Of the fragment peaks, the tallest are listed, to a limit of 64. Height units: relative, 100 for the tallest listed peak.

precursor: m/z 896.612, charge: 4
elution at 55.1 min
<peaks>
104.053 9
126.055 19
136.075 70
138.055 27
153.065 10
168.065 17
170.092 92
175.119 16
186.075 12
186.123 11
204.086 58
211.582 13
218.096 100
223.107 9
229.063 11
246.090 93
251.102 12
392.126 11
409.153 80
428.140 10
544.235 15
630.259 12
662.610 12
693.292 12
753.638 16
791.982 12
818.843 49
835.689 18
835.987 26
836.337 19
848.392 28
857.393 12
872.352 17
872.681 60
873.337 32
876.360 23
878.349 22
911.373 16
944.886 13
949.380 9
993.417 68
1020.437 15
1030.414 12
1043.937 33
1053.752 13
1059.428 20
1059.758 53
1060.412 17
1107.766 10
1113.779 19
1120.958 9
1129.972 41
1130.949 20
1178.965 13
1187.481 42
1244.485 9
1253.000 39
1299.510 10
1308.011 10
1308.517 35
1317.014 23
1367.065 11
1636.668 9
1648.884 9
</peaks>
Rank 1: NMYSGGENVQMNGDTPHDGGHGGGGHGDC[Carbamidomethyl]E[Methyl]ELQR
Estimated probability: 20%
Could also be: NMYSGGENVQMNGDTPHDGGHGGGGHGDC[Carbamidomethyl]EE[Methyl]LQR (20%); none of these (60%)
Fragment assignments under the best match: {"y1": 175.119, "y6": 848.392, "y8": 1020.437, "y13^2+": 693.292, "y16": 1636.668, "y16^2+": 818.843, "y17^2+": 876.360, "y18^2+": 944.886, "y18^3+": 630.259, "y19^2+": 993.417, "y19^3+": 662.610, "y20^2+": 1043.937, "y22^2+": 1129.972, "y22^3+": 753.638, "b2": 246.090, "b3": 409.153, "y22-18^2+": 1120.958, "y25-17^2+": 1308.011, "b2-17": 229.063, "b3-17": 392.126, "a2": 218.096, "int(YS-28)": 223.107, "int(YS)": 251.102, "imm M": 104.053, "imm Y": 136.075}

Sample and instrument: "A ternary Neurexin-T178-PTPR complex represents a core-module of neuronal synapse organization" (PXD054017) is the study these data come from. The study's record names Mus musculus and Rattus norvegicus. Peptides were generated by digestion with trypsin. Fragmentation | HCD.